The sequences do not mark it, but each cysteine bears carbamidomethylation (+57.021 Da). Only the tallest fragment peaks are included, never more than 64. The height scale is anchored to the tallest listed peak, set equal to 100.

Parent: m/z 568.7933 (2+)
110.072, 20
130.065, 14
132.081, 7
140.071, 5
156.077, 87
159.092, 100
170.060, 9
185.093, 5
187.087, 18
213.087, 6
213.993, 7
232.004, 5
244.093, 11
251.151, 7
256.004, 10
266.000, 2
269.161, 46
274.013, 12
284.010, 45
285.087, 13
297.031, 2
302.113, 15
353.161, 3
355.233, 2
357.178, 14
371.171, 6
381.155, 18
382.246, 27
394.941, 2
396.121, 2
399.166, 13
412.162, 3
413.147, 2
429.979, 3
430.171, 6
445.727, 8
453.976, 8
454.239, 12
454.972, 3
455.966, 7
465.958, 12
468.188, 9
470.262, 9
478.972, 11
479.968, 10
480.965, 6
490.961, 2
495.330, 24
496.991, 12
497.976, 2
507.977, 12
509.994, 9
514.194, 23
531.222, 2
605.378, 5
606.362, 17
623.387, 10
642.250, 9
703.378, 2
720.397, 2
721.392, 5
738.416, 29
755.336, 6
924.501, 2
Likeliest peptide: [-17.0265]-QTWDQLLLH
Estimated confidence: 99%
Also possible: none
Theoretical neutral mass: 1135.5662 Da
Matched intensity: 65%
Bonds covered: 7 of 8
Protein match: Kinetochore-associated protein DSN1 homolog (DSN1, Q9H410)
Position in protein: 223-231
Measured neutral mass: 1135.572 Da
Residues whose order the peaks leave open: Q1-T2
Labelled peaks:
110.072,Imm-H
156.077,y1
159.092,Imm-W
185.093,a2
213.087,b2
244.093,internal-DQ
251.151,y2-H2O
269.161,y2
302.113,internal-WD
355.233,internal-QLL
357.178,internal-DQL
371.171,a3
381.155,b3-H2O
382.246,y3
399.166,b3
430.171,internal-WDQ
454.239,y7-NH3++
470.262,internal-DQLL
495.330,y4
514.194,b4
531.222,internal-TWDQ
606.362,y5-NH3
623.387,y5
642.250,b5
721.392,y6-NH3
738.416,y6
755.336,b6
924.501,y7

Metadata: This one is from Homo sapiens. The spectra were recorded with HCD fragmentation.